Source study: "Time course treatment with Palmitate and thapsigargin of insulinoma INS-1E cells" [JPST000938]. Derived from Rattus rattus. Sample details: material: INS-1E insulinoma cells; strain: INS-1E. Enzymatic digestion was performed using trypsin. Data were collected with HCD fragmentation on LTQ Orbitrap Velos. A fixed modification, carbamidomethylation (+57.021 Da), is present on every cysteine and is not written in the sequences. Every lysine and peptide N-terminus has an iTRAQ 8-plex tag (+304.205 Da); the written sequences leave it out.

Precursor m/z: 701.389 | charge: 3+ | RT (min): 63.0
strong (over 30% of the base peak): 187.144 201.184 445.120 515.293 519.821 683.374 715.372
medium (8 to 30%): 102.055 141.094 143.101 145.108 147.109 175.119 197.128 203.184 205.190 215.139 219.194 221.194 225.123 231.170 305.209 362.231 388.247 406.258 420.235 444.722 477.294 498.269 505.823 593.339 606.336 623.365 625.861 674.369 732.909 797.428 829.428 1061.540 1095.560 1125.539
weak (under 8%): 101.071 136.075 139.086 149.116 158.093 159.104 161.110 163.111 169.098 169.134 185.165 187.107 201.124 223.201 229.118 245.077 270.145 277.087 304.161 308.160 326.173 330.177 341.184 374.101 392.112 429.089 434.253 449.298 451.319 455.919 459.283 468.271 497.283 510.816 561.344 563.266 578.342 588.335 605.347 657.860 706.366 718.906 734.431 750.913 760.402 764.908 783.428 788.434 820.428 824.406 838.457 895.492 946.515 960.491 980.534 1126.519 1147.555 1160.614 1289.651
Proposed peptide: TAEKM(+15.99)EDVEITLV
Match confidence: secure
Mods: oxidation on M5
Elemental formula: C77[13C]14H156N20[15N]2O31S
Calculated monoisotopic mass: 2101.1438 Da
Share of listed intensity explained: 24%
Bonds covered: 10 of 12
Measured neutral mass: 2101.145 Da
Residues whose order the peaks leave open: I10-T11, L12-V13
What each peak is:
  102.055 imm E
  231.170 y2
  305.209 whole tag
  374.101 internal M(+15.99)ED-H2O
  392.112 internal M(+15.99)ED
  406.258 b1
  449.298 a2
  459.283 b2-H2O
  477.294 b2
  510.816 b4-H2O^2
  519.821 b4^2
  578.342 a3
  593.339 b5^2
  606.336 b3
  657.860 b6^2
  706.366 b7-H2O^2
  715.372 b7^2
  764.908 b8^2
  788.434 y7
  820.428 b9-H2O^2
  824.406 internal KM(+15.99)ED
  829.428 b9^2